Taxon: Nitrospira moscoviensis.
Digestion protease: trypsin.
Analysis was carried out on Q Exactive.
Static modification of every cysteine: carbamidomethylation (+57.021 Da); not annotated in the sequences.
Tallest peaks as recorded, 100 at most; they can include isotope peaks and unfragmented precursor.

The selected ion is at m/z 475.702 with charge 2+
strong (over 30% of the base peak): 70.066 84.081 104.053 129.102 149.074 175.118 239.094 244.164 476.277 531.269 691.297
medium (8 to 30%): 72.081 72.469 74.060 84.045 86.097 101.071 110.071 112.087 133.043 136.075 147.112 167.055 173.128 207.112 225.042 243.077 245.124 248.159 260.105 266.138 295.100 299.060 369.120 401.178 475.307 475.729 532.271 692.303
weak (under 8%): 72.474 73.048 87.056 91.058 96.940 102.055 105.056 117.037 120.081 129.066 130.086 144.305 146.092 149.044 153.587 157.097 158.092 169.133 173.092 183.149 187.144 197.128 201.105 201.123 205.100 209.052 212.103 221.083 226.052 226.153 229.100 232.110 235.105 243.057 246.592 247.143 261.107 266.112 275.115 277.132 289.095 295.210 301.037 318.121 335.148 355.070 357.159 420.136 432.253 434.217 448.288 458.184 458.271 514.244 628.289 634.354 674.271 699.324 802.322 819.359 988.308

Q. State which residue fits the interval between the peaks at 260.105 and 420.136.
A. The spacing comes out at 160.031. That corresponds to cysteine (C) with carbamidomethylation, residue mass 160.031.

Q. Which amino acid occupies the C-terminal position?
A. Arginine, written R.

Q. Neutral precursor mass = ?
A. Neutral mass: 949.389 Da; formula: (m/z − 1.00728) × 2.

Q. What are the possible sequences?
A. MQCPVCR - high, 99%

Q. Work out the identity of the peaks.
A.
104.05	Imm-M
531.27	y4
691.30	y5
175.12	y1
70.07	Imm-P
260.11	b2
133.04	Imm-C(cam)
243.08	b2-NH3
72.08	Imm-V
84.05	Imm-Q-NH3
692.30	y5 iso1
112.09	Imm-R-NH3
266.14	y4++
532.27	y4 iso1
101.07	Imm-Q
318.12	y2-NH3
357.16	int CPV
819.36	y6
158.09	y1-NH3
674.27	y5-NH3
434.22	y3
335.15	y2
420.14	b3
514.24	y4-NH3
232.11	a2
261.11	b2 iso1
105.06	Imm-M iso1